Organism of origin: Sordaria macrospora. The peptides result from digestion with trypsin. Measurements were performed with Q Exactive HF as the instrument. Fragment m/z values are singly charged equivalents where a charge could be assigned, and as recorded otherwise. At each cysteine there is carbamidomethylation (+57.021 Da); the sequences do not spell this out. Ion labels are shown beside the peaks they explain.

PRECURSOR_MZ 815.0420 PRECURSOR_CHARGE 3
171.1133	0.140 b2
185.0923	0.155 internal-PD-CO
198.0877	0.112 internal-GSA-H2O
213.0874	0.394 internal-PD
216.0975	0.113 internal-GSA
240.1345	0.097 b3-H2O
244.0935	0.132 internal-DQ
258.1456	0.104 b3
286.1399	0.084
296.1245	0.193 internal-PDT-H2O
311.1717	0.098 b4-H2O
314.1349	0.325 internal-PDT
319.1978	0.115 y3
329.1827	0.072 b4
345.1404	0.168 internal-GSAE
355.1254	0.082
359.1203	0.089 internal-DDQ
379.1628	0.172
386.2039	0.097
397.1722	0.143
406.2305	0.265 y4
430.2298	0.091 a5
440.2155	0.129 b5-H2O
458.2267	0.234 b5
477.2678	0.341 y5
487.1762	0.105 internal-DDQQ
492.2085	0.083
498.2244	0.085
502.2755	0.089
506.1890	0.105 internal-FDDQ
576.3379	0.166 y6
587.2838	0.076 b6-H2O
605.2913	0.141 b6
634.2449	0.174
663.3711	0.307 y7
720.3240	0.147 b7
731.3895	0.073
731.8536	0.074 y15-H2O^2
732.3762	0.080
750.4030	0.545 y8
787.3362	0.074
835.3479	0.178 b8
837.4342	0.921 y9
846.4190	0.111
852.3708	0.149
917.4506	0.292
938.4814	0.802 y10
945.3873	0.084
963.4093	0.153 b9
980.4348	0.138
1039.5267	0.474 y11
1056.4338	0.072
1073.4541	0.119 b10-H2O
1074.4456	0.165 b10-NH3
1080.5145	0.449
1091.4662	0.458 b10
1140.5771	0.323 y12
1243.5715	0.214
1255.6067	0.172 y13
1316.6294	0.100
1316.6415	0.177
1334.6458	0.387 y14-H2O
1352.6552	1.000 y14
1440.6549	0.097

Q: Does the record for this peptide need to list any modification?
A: No, nothing to report.

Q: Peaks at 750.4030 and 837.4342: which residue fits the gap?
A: The spacing of 87.0312 matches serine (S), whose residue mass is 87.0320.

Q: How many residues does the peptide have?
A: It contains 24 residues.

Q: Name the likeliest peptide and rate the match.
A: IGSAEFDDQQPDTTTSSSVASTAK (99%)

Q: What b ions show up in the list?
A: b2, b3, b4, b5, b6, b7, b8, b9 and b10.

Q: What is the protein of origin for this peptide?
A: SGT1 protein (SMACR_03192, A0A8S9A196), residues 343 to 366.